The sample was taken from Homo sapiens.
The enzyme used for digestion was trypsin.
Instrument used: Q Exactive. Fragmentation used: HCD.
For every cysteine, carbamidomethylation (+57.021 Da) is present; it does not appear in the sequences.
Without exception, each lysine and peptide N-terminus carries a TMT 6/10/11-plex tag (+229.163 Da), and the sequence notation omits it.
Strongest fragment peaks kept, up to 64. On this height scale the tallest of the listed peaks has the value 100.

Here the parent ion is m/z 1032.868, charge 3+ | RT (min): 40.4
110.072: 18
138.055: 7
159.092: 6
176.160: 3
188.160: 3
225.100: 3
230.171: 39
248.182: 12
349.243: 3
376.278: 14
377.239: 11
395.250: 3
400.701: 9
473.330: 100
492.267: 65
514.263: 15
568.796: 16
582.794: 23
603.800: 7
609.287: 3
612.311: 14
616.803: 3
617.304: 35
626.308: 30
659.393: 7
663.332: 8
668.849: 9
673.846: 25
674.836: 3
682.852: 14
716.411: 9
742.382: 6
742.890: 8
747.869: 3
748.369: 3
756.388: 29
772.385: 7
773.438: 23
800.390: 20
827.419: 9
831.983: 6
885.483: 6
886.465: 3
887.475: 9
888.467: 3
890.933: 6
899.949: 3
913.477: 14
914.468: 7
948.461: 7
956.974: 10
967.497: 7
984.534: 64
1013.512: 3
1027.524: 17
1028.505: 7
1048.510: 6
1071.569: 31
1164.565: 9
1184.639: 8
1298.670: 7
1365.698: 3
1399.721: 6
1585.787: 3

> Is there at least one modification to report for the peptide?
Yes. To report: deamidation on N2.

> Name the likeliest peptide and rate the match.
FN(+0.98)GGGHINHSIFWTNLSPNGGGEPK
Confidence in the match: 0.99
Next best: none

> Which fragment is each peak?
110.072 imm. H, 159.092 imm. W, 225.100 internal HS, 230.171 cleaved tag, 349.243 a1, 376.278 y1, 377.239 b1, 400.701 b6^2, 473.330 y2, 492.267 b2, 514.263 b8^2, 582.794 b9^2, 617.304 b10-H2O^2, 626.308 b10^2, 659.393 y4, 663.332 b5, 673.846 b11-H2O^2, 682.852 b11^2, 716.411 y5, 747.869 b12-NH3^2, 748.369 b12-NH3^2 13C, 756.388 b12^2, 773.438 y6, 800.390 b6, 885.483 a7, 887.475 y7, 890.933 b14-H2O^2, 899.949 b14^2, 913.477 b7, 948.461 b15-NH3^2, 956.974 b15^2, 967.497 y8-NH3, 984.534 y8, 1013.512 b16^2, 1027.524 b8, 1048.510 b17-NH3^2, 1071.569 y9, 1164.565 b9, 1184.639 y10, 1399.721 y12

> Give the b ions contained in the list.
b1, b2, b5, b6, b7, b8, b9, b10, b11, b12, b14, b15 and b16.